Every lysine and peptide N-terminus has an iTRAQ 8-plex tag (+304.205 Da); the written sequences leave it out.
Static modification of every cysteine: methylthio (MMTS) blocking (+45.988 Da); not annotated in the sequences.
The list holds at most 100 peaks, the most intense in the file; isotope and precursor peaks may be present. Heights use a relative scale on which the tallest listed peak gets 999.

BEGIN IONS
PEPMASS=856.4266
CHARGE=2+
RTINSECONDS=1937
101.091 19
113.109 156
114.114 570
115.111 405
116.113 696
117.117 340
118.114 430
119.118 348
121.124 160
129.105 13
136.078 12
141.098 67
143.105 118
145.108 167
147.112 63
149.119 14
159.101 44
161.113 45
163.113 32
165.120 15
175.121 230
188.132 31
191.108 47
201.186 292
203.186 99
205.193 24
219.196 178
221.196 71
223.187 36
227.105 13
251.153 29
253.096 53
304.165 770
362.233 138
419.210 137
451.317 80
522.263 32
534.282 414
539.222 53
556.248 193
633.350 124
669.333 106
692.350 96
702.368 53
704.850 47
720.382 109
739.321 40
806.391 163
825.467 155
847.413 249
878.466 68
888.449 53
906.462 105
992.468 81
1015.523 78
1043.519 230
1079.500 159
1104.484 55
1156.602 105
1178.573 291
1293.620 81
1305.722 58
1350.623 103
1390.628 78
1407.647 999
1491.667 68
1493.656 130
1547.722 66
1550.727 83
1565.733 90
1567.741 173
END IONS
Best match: GGDVSWHIHDER
Confidence: 99%
Other possibilities: none found
Modified residues: only the fixed ones | Formula: C67[13C]7H110N23[15N]O23 | Calculated mass: 1710.8381 Da | Intensity explained: 63% | Bond coverage: 9 of 11
Peak identities: 113.109 -> reporter ion, 114.114 -> reporter ion, 115.111 -> reporter ion, 116.113 -> reporter ion, 117.117 -> reporter ion, 118.114 -> reporter ion, 119.118 -> reporter ion, 175.121 -> y1, 304.165 -> y2, 362.233 -> b1, 522.263 -> b7^2, 534.282 -> b3, 539.222 -> y4-NH3, 556.248 -> y4, 633.350 -> b4, 669.333 -> y5, 702.368 -> b5-H2O, 704.850 -> b10^2, 720.382 -> b5, 806.391 -> y6, 847.413 -> parent-H2O^2, 878.466 -> a6, 888.449 -> b6-H2O, 906.462 -> b6, 992.468 -> y7, 1015.523 -> a7, 1043.519 -> b7, 1079.500 -> y8, 1156.602 -> b8, 1178.573 -> y9, 1350.623 -> y11

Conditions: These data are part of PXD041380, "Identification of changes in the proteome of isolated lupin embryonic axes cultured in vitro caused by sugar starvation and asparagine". The study's record names Lupinus albus and Lupinus mutabilis. Sample details: material: embryonic axes; time: 96 h in vitro culture; medium: Heller medium. The peptides result from digestion with trypsin. Acquired on Q Exactive.